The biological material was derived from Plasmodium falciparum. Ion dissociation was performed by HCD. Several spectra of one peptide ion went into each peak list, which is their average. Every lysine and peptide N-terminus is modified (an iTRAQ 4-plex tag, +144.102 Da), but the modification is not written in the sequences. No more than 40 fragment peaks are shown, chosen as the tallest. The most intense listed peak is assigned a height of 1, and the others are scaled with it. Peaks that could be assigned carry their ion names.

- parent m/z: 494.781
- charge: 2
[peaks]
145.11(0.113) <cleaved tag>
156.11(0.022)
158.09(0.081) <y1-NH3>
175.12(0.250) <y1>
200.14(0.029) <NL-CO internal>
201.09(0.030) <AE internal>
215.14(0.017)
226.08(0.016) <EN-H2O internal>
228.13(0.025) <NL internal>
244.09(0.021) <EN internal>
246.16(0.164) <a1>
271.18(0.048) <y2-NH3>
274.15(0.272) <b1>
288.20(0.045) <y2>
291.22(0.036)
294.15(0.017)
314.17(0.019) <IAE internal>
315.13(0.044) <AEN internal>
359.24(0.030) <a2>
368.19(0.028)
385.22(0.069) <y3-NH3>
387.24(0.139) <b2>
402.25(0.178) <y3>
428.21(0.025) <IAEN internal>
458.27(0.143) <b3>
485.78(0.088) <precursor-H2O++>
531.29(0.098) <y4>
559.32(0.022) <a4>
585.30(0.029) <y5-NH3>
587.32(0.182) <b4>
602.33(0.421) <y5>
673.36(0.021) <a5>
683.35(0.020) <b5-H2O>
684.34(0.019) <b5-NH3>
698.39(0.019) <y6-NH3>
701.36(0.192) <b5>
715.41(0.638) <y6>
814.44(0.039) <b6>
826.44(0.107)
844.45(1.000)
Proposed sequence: EIAENLR
P(correct): 0.99
Elemental formula: C39[13C]3H73N12[15N]O14 | Share of listed intensity explained: 74% | Bond coverage: 6 of 6